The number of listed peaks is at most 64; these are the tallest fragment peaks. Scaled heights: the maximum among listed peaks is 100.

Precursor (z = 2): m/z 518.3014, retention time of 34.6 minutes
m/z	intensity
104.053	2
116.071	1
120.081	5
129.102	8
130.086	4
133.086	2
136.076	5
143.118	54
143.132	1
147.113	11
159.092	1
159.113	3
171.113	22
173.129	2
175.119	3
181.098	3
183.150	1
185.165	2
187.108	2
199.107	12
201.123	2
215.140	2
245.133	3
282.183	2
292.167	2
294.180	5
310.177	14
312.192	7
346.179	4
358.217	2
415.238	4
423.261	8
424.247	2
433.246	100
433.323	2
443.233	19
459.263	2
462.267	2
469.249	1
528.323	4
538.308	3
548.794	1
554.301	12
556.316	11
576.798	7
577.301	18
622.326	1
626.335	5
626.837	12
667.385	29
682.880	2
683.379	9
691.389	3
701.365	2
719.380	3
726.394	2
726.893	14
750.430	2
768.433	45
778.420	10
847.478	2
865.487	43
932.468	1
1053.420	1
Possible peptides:
1) GLPTLMIYK (confidence 99%)
Modified residues: none | Bonds covered: 7 of 8 | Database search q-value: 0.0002 | Source protein: Thioredoxin domain-containing protein (Celly_1848, F0RCH4) | Position in protein: 65-73 | Taxon: Cellulophaga lytica | Order not fixed by the main ion series: G1-L2
Peaks accounted for: y1 (147.113) | y2 (310.177) | y3 (423.261) | y4 (554.301) | y5 (667.385) | y6 (768.433) | y7 (865.487) | y7(2+) (433.246) | b2 (171.113) | y1-H2O (129.102) | y1-NH3 (130.086) | y2-H2O (292.167) | y6-H2O (750.430) | y7-H2O (847.478) | a2 (143.118) | int. PT-H2O (181.098) | int. PT (199.107) | int. TL (215.140) | int. LM (245.133) | int. LPT-H2O (294.180) | int. LPT (312.192) | int. TLM (346.179) | int. LMI (358.217) | int. PTLM (443.233) | int. TLMI (459.263) | int. PTLMI (556.316) | int. PTLMIY (719.380) | imm(M) (104.053) | imm(Y) (136.076)

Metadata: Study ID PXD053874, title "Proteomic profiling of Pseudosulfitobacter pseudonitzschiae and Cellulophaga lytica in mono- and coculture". The study's record names Cellulophaga lytica and Pseudosulfitobacter pseudonitzschiae. The sample: material: cells from agar colonies; medium: RMAR agar (1.2% agar). Peptides were generated by digestion with trypsin. Acquired on Orbitrap Exploris 480 with HCD.